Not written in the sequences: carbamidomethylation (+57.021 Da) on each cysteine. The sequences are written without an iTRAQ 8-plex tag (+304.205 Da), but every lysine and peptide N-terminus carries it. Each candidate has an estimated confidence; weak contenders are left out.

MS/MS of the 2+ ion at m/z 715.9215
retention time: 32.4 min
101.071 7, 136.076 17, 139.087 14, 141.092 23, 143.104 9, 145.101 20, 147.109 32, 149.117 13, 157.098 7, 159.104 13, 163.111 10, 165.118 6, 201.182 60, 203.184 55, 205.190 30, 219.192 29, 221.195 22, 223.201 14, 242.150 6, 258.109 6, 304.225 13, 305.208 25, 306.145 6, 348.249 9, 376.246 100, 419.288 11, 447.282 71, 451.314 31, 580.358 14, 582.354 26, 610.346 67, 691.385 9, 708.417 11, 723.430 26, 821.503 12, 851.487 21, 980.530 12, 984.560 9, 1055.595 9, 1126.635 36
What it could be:
#1 AAYLQEK 0.99
Calculated mass: 1429.8390 Da; Precursor error: -7.4 ppm; Matched intensity: 52%; Backbone bonds with an ion: 6 of 6; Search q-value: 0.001; Neutral mass: 1429.828 Da; Stretches of unproven order: none
Peak labels: immonium Q = 101.071, immonium Y = 136.076, int(LQ) = 242.150, int(QE) = 258.109, a1 = 348.249, b1 = 376.246, a2 = 419.288, b2 = 447.282, y1 = 451.314, y2 = 580.358, a3 = 582.354, b3 = 610.346, y3-NH3 = 691.385, y3 = 708.417, b4 = 723.430, y4 = 821.503, b5 = 851.487, b6 = 980.530, y5 = 984.560, y6 = 1055.595

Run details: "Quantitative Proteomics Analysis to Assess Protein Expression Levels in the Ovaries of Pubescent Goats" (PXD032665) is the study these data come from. Sample: Capra hircus. The sample: strain: Anhui white goat; material: ovary; itraq mix: prepubertal and pubertal ovaries. enzyme=trypsin. The instrument was Q Exactive HF.